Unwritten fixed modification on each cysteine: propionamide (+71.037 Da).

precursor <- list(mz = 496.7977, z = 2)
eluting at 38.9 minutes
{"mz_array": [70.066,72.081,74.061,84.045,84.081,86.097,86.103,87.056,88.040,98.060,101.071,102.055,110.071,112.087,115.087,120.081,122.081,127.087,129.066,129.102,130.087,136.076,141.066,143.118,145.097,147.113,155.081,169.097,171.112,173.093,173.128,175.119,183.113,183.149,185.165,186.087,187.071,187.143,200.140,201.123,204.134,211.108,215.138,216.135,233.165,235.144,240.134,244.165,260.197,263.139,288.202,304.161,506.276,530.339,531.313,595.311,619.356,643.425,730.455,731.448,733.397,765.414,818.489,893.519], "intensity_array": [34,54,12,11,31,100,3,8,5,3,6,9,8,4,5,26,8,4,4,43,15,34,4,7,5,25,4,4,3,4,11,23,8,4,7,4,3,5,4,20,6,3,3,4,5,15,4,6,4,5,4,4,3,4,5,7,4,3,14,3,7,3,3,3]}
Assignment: RVYSLNIK (uncertain); VYSLNIKR (outside chance)
Ions assigned for the first candidate:
mz,ion
72.081,imm. V
84.081,imm. K-NH3
86.097,imm. L/I
87.056,imm. N
112.087,imm. R-NH3
129.102,y1-H2O
130.087,y1-NH3
136.076,imm. Y
147.113,y1
244.165,y4^2+
260.197,y2
506.276,b4
619.356,b5
733.397,b6

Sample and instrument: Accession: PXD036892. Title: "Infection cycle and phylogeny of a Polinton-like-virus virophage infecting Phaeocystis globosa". Experimental condition: method: Q Exactive HF. The digestion used trypsin. Fragmentation = HCD.